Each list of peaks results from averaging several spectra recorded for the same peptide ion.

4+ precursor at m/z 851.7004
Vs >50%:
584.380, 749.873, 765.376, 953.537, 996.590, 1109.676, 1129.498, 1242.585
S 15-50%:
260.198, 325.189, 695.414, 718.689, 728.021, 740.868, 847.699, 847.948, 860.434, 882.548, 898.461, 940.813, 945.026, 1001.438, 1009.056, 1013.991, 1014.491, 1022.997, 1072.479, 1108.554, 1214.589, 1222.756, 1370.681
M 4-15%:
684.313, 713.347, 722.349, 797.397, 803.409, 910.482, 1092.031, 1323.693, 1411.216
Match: YFREEFEAGIKQPFSNTHLINGIQPNLLK
P(correct): 99%
Chemical formula: C157H239N41O44
Calculated mass: 3402.7725 Da
Backbone bonds with an ion: 14 of 28
Protein match: NADH-quinone oxidoreductase subunit F (nuoF, P31979)
Protein positions: 414-442
Order not shown by the fragments: Y1-E7, P13-T17, I23-Q24, P25-L27, L28-K29
Ions assigned: y2+ = 260.198, y5+ = 584.380, y8+ = 882.548, y9+ = 996.590, y10+ = 1109.676, y11+ = 1222.756, y17++ = 953.537, b7+ = 1001.438, b8+ = 1072.479, b9+ = 1129.498, b10+ = 1242.585, b11+ = 1370.681, b12++ = 749.873, b17++ = 1022.997, b18+++ = 728.021, b20+++ = 803.409, b22+++ = 860.434, b24+++ = 940.813, y6-NH3+ = 695.414, y17-NH3++ = 945.026, y18-NH3++ = 1009.056, b12-H2O++ = 740.868, b17-H2O++ = 1013.991, b17-NH3++ = 1014.491, a10+ = 1214.589, PNL internal = 325.189, PFSNTH internal = 684.313

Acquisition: The sample derives from Escherichia coli. The spectra were recorded with HCD fragmentation.